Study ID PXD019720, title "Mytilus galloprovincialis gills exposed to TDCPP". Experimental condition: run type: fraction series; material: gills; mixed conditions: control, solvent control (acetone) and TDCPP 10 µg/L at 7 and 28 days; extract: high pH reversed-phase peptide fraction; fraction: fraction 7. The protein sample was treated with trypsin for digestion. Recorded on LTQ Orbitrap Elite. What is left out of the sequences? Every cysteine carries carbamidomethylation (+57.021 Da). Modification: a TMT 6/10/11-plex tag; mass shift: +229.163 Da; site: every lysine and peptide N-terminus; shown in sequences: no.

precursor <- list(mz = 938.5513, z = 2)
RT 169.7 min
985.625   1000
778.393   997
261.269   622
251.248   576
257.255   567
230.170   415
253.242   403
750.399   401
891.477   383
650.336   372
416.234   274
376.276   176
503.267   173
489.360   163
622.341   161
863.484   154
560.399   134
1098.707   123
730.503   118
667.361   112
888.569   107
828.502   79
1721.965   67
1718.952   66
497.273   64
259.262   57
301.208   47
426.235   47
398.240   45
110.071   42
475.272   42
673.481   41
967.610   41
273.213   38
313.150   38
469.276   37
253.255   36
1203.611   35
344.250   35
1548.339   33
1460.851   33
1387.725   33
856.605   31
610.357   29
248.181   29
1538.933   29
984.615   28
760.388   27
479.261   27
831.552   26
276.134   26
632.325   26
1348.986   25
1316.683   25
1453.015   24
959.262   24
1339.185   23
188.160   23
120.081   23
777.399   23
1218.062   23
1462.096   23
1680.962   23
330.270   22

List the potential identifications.
ADSFQIPGTGLALK
Certainty: 99%

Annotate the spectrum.
985.63 [y_8] | 778.39 [b_5] | 230.17 [cleaved tag] | 750.40 [a_5] | 891.48 [b_6] | 650.34 [b_4] | 416.23 [b_2] | 376.28 [y_1] | 503.27 [b_3] | 489.36 [y_2] | 622.34 [a_4] | 863.48 [a_6] | 560.40 [y_3] | 1098.71 [y_9] | 730.50 [y_5] | 888.57 [y_7] | 497.27 [internal PGTGLA] | 301.21 [b_1] | 426.24 [internal PGTGL] | 475.27 [a_3] | 673.48 [y_4] | 967.61 [y_8-H2O] | 273.21 [a_1] | 313.15 [internal PGTG] | 1203.61 [b_10] | 760.39 [b_5-H2O] | 831.55 [y_6] | 276.13 [internal FQ] | 632.33 [b_4-H2O] | 120.08 [immonium F]